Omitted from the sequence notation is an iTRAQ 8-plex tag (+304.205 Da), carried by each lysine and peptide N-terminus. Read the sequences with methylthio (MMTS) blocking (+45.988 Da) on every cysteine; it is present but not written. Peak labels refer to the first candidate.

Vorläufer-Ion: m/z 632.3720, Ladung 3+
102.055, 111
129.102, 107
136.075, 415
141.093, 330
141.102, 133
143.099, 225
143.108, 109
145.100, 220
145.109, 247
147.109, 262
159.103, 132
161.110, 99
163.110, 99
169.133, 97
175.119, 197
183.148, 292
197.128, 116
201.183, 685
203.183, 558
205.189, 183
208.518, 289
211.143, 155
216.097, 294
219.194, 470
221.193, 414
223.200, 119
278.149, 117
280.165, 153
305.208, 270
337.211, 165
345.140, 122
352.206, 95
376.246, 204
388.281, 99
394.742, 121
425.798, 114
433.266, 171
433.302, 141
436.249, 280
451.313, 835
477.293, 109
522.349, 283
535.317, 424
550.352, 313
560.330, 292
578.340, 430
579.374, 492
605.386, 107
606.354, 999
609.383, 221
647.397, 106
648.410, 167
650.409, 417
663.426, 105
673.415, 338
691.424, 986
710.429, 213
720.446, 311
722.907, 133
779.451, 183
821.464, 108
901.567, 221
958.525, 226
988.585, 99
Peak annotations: 451.313 = y1; 522.349 = y2; 579.374 = y3; 650.409 = y4; 779.451 = y5; 376.246 = b1; 477.293 = b2; 578.340 = b3; 691.424 = b4; 901.567 = b6; 988.585 = b7; 433.302 = y1-H2O; 560.330 = b3-H2O; 673.415 = b4-H2O; 550.352 = a3; 663.426 = a4; 345.140 = int. SQE; 102.055 = immonium E; 305.208 = tag ion
ID: ATTLPISQEAGAK, 99%
Mods: only the fixed ones; Chemical formula: C69[13C]14H143N21[15N]2O26; Mass error: -2.3 ppm; Share of listed intensity explained: 36%; Bonds covered: 11 of 12; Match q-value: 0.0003; Precursor neutral mass: 1894.094 Da

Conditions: Sample origin: Triticum aestivum. Sample conditions: strain: near-isogenic line pair qDSI.4B.1-8; material: flag leaf; time: 7 days after anthesis; fraction: 8. The protease used was trypsin. The measurements were made on Q Exactive HF.